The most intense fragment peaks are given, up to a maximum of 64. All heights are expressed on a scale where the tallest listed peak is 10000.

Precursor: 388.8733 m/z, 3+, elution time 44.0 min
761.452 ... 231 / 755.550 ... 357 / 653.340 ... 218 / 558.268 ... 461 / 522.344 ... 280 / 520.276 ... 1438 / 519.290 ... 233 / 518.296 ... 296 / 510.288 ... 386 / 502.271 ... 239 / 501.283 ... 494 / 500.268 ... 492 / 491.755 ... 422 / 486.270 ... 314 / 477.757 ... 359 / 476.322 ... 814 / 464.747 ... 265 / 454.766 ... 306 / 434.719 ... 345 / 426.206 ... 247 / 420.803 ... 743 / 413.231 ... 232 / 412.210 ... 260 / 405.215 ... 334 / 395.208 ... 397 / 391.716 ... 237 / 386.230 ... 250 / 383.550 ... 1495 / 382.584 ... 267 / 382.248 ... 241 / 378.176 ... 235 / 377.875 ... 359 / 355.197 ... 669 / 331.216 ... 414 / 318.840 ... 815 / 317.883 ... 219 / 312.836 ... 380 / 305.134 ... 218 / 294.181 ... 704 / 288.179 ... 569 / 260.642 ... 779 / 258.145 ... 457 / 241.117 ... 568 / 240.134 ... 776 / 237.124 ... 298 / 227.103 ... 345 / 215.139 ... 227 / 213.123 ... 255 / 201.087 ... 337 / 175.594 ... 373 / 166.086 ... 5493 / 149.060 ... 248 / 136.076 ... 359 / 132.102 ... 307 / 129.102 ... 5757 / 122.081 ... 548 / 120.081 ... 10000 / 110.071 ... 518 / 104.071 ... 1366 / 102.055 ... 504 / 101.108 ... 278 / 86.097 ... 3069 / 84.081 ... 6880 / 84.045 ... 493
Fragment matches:
84.045 → Imm-E-H2O
84.081 → Imm-K-NH3
86.097 → Imm-L/I
101.108 → a1
102.055 → Imm-E
110.071 → Imm-H
120.081 → Imm-F
136.076 → Imm-Y
166.086 → y1
201.087 → internal EA
237.124 → y2
240.134 → b2-H2O
241.117 → b2-NH3
258.145 → b2
378.176 → b3-NH3
391.716 → b6-NH3++
395.208 → b3
464.747 → b7++
491.755 → b8-NH3++
500.268 → b8++
558.268 → b4
ID: KEHYKIEAF (prob. 0.99)
Modifications: none
Theoretical neutral mass: 1163.5975 Da
Bonds covered: 5 of 8
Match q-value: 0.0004
From protein: DNA polymerase alpha subunit B (POLA2, Q14181)
Precursor neutral mass: 1163.598 Da
Stretches of unproven order: K1-E2, K5-E7
Likely co-fragmented peptide: KEFLKPEKF (3+, m/z 389.23): y2 294.181, b3 405.215, b4 518.296, y4 520.276, y6 761.452

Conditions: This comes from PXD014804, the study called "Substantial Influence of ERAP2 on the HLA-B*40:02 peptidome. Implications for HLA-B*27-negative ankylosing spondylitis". Organism of origin: Homo sapiens. Recorded for this sample: strain: HMy2.C1R transfected with HLA-B*40:02; material: B lymphoblastoid cells; extract: HLA class I-bound peptides (W6/32 immunoaffinity, acid elution). No enzymatic digestion preceded the measurement of these peptides. The instrument in this experiment was Q Exactive; ions were fragmented by HCD.